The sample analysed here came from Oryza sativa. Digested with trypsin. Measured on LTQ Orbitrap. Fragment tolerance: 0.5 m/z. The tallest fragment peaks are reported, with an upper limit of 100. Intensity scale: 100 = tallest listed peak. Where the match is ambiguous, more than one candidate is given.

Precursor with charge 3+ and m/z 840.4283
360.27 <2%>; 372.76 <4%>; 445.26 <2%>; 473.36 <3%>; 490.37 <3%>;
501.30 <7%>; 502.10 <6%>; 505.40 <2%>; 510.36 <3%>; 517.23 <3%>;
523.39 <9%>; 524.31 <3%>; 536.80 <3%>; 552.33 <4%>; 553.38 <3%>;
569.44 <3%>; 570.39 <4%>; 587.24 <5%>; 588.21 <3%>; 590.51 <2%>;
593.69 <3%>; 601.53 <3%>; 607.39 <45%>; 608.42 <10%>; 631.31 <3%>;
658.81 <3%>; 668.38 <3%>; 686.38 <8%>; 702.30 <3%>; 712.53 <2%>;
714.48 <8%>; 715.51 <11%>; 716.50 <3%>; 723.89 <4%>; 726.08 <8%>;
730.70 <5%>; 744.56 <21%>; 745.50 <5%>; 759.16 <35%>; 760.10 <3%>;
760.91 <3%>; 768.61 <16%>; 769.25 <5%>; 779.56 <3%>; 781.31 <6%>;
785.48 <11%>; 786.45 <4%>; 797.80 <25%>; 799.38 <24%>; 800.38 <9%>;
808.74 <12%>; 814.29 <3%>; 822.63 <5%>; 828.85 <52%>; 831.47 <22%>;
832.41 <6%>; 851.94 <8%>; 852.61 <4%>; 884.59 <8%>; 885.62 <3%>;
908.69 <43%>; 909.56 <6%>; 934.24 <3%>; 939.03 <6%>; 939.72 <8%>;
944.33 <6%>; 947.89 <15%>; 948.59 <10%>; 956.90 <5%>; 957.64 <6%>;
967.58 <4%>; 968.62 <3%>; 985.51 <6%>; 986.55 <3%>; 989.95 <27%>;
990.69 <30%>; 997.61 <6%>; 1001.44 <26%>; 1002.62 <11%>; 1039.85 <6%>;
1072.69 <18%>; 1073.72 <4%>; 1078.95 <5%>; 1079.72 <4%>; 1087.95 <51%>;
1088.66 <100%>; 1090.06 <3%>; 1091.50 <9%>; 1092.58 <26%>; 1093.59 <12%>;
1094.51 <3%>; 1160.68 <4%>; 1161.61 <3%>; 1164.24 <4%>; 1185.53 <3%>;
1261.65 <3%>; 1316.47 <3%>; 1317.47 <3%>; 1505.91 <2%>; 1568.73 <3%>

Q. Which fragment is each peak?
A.
510.36  y4
523.39  b5-H2O
607.39  y5
608.42  y5 isotope
686.38  b6-H2O
715.51  b13-H2O++
744.56  y6
745.50  y6 isotope
759.16  y14++
768.61  y21+++
797.80  y22+++
799.38  b7-H2O or y15-H2O++
808.74  y15++
831.47  y7
832.41  y7 isotope
851.94  y16++
908.69  y17++
947.89  b18-H2O++
989.95  y18++
1001.44  y9
1002.62  y9 isotope
1072.69  y10
1073.72  y10 isotope
1087.95  y20++

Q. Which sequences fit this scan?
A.
1. ESKPVYISVGC(+57.02)NLAGLSHPTFSR - confident, 99%

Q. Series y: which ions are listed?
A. y4, y5, y6, y7, y9, y10, y14, y15, y16, y17, y18, y20, y21 and y22.

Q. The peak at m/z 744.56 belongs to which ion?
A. Peak m/z 744.56 -> y6: the last 6 residues (HPTFSR), charge 1+.

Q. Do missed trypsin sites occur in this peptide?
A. Zero missed sites.